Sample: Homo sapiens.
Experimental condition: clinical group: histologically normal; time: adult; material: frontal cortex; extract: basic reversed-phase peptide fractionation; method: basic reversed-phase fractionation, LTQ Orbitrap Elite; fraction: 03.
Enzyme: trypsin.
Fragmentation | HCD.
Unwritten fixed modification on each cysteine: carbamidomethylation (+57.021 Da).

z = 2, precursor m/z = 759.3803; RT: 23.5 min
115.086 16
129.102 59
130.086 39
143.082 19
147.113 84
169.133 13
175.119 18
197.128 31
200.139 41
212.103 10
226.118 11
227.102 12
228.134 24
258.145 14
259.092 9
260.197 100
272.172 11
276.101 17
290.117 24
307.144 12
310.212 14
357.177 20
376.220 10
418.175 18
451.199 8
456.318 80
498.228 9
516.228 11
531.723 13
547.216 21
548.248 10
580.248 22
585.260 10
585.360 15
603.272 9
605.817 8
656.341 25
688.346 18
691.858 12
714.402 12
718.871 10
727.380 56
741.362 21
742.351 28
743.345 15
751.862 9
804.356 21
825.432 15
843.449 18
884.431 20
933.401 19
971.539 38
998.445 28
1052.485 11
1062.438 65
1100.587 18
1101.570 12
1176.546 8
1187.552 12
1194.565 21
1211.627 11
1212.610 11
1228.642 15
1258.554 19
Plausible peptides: {"AAM(+15.99)QEKEEEPVIK": 0.99}
Explained intensity: 74% | Backbone bonds with an ion: 11 of 12 | Source protein: Autophagy-related protein 2 homolog B (ATG2B, Q96BY7) | Measured neutral mass: 1516.746 Da
Peaks accounted for: 260.197 y2, 147.113 y1, 456.318 y4, 1062.438 b9, 129.102 y1-H2O, 727.380 parent-CH4SO++, 130.086 y1-NH3, 971.539 y8, 197.128 internal-PV, 998.445 b9-CH4SO, 656.341 y11-CH4SO++, 290.117 b3, 580.248 b10++, 804.356 b7, 1194.565 b11-CH4SO, 547.216 b5, 143.082 b2, 933.401 b8, 1258.554 b11, 418.175 b4, 843.449 y7, 688.346 y11++, 1100.587 y9, 276.101 internal-M(+15.99)Q, 115.086 a2, 1228.642 y10, 825.432 y7-H2O, 585.360 y5, 258.145 internal-EK, 310.212 internal-PVI, 169.133 internal-PV-CO, 531.723 b9++, 714.402 y6, 227.102 internal-EP, 226.118 b3-CH4SO, 516.228 internal-EKEE, 259.092 internal-EE, 605.817 y10-H2O++